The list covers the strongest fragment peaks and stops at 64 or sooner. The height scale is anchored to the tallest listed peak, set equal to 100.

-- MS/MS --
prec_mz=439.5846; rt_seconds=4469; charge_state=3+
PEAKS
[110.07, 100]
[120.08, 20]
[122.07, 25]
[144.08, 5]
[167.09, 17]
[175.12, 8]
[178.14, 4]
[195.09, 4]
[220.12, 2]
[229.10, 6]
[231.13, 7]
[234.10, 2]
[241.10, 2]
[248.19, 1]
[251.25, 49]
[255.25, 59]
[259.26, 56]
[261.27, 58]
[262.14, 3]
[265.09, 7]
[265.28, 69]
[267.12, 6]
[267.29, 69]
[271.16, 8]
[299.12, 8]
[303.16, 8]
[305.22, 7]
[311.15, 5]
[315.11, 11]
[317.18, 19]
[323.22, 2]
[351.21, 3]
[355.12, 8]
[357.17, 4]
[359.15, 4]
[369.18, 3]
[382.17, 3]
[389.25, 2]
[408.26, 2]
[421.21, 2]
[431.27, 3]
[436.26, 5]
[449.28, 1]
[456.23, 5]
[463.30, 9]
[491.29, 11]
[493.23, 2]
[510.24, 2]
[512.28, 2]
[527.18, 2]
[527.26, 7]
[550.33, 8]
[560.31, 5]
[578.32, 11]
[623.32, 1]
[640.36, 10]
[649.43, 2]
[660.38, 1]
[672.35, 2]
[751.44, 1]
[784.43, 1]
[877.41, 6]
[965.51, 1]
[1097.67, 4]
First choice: [TMTpro]-WSVLAGHSR (99%)
Modifications: a TMTpro tag on the N-terminus | Monoisotopic mass: 1315.7322 Da | Precursor error: -0.1 ppm | Explained intensity: 22% | Bond coverage: 5 of 8 | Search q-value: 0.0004 | Source protein: Talin 1 (Tln1, A0A8C2QN44) | Precursor neutral mass: 1315.732 Da
Peak annotations: 110.07 (immonium H); 456.23 (y4); 463.30 (a1); 491.29 (b1); 510.24 (y5-NH3); 527.26 (y5); 550.33 (a2); 560.31 (b2-H2O); 578.32 (b2); 623.32 (y6-NH3); 640.36 (y6)

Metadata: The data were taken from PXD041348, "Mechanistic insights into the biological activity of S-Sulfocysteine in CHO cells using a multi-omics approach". The sample was sourced from Cricetulus griseus. Sample conditions: run type: fraction series; strain: CHO-K1 GS; material: cells; extract: tryptic peptides, high pH reversed-phase fraction; fraction: fraction 4. Digest: trypsin. Run on timsTOF Pro.